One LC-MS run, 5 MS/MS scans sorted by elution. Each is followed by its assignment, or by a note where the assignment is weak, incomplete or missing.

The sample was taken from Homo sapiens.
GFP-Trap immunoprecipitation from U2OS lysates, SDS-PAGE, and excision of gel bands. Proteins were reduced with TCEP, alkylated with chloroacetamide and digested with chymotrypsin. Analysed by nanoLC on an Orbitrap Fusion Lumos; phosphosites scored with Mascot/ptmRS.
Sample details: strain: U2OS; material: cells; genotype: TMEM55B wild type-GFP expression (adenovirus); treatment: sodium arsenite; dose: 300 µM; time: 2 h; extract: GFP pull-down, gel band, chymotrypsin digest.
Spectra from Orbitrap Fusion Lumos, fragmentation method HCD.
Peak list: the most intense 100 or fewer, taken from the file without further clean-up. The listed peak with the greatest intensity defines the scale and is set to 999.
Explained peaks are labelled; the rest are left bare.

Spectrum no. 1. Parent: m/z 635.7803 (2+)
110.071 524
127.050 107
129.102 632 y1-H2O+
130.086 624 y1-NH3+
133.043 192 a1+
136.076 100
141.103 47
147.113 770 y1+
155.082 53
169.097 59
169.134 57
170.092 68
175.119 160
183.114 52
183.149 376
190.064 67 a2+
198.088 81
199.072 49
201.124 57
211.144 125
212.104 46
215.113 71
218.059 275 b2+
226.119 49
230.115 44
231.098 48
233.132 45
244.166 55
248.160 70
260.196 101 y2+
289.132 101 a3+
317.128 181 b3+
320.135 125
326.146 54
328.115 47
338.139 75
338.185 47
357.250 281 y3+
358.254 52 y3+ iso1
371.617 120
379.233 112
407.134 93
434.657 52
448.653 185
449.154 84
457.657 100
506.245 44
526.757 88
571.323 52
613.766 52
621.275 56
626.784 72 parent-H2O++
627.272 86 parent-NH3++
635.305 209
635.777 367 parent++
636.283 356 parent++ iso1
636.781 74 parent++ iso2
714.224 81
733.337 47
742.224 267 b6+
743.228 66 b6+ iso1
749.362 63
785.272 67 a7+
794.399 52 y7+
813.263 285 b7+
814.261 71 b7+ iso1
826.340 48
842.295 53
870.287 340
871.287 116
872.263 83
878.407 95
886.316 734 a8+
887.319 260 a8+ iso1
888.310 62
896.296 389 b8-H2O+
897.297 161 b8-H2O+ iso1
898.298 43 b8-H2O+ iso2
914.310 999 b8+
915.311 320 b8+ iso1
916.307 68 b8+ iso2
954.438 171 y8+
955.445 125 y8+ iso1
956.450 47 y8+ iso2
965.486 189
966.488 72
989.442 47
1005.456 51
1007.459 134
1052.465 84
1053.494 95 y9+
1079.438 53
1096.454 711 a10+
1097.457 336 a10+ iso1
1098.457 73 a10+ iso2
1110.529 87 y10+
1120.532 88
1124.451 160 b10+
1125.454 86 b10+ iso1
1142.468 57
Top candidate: C(+57.02)GVC(+57.02)NEATPIK with a sodium ion in place of a proton (+21.982 Da) (unlocalised) (prob. 90%)
Protein match: Type 1 phosphatidylinositol 4,5-bisphosphate 4-phosphatase (PIP4P1, Q86T03)
Measured neutral mass: 1269.546 Da

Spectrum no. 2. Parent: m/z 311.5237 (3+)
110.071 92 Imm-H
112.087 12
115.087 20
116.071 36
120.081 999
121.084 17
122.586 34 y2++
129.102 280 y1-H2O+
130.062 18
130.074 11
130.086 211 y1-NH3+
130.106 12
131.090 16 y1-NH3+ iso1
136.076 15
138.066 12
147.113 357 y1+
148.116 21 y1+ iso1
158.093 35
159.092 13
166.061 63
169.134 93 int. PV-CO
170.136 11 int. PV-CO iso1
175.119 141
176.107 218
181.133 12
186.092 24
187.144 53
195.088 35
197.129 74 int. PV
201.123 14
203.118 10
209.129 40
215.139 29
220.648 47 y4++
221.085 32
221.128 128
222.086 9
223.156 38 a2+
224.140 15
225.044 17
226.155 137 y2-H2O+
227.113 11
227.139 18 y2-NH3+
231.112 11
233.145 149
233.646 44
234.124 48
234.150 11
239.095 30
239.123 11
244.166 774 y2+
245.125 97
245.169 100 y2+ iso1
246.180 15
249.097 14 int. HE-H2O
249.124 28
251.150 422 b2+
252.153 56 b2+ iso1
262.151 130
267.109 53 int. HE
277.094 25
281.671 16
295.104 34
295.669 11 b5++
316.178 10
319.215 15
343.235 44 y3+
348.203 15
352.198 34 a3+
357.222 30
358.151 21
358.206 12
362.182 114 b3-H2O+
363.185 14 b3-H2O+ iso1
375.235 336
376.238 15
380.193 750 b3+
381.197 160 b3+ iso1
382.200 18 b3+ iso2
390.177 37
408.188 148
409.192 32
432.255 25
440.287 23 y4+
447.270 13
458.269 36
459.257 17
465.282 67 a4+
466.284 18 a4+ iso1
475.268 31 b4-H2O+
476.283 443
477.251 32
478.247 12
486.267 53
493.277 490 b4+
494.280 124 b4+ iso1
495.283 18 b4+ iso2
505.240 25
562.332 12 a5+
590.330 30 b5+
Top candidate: LHELPVPK (prob. 99%)
Precursor mass error: +0.2 ppm
Intensity explained: 54%
Bond coverage: 6 of 7
Protein match: MICAL-like protein 1 (MICALL1, Q8N3F8)
Measured neutral mass: 931.549 Da

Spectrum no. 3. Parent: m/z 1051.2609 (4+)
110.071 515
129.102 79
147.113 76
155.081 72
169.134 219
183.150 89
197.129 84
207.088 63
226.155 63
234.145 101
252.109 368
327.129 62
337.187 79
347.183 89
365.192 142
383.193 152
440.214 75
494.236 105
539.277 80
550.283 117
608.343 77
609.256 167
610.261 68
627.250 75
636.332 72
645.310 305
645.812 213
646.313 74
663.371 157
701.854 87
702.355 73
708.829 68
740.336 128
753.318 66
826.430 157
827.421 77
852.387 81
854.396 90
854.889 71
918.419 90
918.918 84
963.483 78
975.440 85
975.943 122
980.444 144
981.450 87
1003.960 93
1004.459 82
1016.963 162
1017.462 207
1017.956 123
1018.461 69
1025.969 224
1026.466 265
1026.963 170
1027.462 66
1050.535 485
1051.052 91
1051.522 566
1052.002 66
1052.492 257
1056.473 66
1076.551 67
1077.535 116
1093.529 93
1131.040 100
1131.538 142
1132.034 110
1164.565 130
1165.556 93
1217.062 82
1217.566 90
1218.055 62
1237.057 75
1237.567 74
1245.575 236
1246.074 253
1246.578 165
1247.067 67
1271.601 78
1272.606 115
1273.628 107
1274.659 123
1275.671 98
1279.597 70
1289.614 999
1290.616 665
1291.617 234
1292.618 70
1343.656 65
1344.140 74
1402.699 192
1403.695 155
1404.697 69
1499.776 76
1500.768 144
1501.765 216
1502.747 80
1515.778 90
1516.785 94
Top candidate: none found
Measured neutral mass: 4201.014 Da

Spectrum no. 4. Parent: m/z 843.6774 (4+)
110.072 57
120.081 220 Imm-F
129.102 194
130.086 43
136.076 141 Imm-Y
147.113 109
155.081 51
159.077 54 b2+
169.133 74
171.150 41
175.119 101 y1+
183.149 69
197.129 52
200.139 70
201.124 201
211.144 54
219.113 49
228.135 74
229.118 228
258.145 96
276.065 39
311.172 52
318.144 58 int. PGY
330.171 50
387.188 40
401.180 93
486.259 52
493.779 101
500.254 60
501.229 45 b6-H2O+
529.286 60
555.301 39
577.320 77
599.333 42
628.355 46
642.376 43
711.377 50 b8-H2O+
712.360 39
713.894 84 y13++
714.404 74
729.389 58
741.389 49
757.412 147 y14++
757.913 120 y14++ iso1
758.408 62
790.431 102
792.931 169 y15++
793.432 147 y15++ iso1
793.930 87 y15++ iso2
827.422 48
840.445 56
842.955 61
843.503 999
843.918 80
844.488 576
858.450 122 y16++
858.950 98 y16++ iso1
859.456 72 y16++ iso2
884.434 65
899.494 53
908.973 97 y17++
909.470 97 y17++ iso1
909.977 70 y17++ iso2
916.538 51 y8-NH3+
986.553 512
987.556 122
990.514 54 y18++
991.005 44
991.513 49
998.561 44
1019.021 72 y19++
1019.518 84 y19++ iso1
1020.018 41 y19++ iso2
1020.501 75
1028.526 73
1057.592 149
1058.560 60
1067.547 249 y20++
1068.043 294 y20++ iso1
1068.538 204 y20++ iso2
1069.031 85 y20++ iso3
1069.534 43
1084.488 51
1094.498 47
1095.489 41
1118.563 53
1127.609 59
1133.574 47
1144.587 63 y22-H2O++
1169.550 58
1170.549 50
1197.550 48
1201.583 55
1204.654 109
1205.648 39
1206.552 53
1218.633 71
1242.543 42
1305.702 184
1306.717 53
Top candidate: TGTGTTPLFSTATPGYTMASGSVYSPPTRPLPR as its M+2 isotope (prob. 90%)
Intensity explained: 32%
Bond coverage: 10 of 32
Protein match: Teneurin-3 (TENM3, Q9P273)
Measured neutral mass: 3370.680 Da (M+2 peak)

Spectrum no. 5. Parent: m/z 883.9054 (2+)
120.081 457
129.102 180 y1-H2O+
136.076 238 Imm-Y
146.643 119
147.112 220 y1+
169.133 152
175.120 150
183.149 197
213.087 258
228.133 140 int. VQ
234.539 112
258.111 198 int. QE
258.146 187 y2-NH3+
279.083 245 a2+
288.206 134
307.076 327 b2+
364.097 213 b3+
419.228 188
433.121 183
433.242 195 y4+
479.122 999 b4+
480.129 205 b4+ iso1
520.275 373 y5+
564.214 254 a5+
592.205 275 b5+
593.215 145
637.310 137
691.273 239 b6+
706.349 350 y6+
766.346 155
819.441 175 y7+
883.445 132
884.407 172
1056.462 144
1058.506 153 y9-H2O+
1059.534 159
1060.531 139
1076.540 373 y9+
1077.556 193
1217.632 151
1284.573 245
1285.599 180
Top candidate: C(+39.99)YGDLVQELWSGTQK (prob. 75%) or none of these (prob. 25%)
Measured neutral mass: 1765.796 Da